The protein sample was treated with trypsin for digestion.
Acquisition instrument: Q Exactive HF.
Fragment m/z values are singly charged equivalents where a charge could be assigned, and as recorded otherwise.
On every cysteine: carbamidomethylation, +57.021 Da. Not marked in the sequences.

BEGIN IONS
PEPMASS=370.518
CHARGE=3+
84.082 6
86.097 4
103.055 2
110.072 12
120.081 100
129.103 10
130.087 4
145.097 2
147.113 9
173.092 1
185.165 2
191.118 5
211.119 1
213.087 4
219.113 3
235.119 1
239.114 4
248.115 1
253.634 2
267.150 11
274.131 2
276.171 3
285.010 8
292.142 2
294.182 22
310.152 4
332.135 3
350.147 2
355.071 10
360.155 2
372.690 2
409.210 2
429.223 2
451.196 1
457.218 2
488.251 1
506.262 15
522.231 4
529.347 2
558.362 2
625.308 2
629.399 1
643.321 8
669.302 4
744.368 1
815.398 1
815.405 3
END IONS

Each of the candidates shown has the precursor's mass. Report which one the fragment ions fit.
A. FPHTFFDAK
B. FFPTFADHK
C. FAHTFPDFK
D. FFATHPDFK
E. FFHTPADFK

Answer: D, FFATHPDFK. Matched ions (b and y): 1 for A, 2 for B, 7 for C, 9 for D and 4 for E.

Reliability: confident
Ions assigned: 84.082 is imm(K-NH3), 110.072 is imm(H), 120.081 is imm(F), 129.103 is y1-H2O, 130.087 is y1-NH3, 145.097 is internal-AT-CO, 147.113 is y1, 173.092 is internal-AT, 191.118 is internal-FA-CO, 211.119 is internal-TH-CO, 213.087 is internal-PD, 219.113 is internal-FA, 235.119 is internal-HP, 239.114 is internal-TH, 253.634 is y4²⁺, 267.150 is a2, 276.171 is y2-H2O, 292.142 is internal-ATH-H2O, 294.182 is y2, 310.152 is internal-ATH, 350.147 is internal-HPD, 360.155 is internal-PDF, 372.690 is y6²⁺, 409.210 is y3, 451.196 is internal-THPD, 457.218 is internal-FATH, 488.251 is y4-H2O, 506.262 is y4, 625.308 is y5-H2O, 643.321 is y5, 744.368 is y6, 815.405 is y7